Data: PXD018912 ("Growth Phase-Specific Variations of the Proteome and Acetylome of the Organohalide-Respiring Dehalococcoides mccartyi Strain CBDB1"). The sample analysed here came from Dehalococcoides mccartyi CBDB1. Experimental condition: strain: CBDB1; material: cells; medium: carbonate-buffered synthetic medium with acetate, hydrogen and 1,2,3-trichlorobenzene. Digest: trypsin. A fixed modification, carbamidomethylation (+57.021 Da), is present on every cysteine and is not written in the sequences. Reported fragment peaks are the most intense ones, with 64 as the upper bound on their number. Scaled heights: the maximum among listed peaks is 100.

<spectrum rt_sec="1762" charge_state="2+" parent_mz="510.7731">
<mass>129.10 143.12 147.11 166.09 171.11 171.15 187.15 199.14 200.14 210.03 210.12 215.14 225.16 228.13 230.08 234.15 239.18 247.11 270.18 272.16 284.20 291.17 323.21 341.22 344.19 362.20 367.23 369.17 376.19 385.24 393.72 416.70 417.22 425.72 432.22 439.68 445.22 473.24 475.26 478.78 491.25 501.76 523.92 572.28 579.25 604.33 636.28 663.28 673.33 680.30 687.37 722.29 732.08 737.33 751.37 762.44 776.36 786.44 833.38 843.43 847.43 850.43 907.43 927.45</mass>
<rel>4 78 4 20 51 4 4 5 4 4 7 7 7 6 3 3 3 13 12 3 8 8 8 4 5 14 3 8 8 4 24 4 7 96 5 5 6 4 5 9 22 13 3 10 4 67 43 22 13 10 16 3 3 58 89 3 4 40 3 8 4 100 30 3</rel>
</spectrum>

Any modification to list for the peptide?
Yes, namely oxidation on M4.

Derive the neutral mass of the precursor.
The neutral mass is 1019.532 Da, from (m/z − 1.00728) × 2.

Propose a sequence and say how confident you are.
AVVM[+15.9949]IEAGSK - 0.99

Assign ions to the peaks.
129.10 = y1-H2O, 143.12 = a2, 147.11 = y1, 171.11 = b2, 171.15 = int VV-CO, 199.14 = int VV, 234.15 = y2, 247.11 = int VM[+15.9949], 270.18 = b3, 291.17 = y3, 344.19 = y7-CH4SO 2+, 362.20 = y4, 376.19 = y7 2+, 393.72 = y8-CH4SO 2+, 417.22 = b4, 425.72 = y8 2+, 473.24 = y5-H2O, 475.26 = y9 2+, 478.78 = precursor-CH4SO 2+, 491.25 = y5, 604.33 = y6, 687.37 = y7-CH4SO, 751.37 = y7, 786.44 = y8-CH4SO, 850.43 = y8
Further peaks fit a co-eluting peptide: LGLTGM[+15.9949]QER [z=2] - 284.20 = b3, 385.24 = b4, 432.22 = y3, 579.25 = y4, 636.28 = y5, 737.33 = y6, 907.43 = y8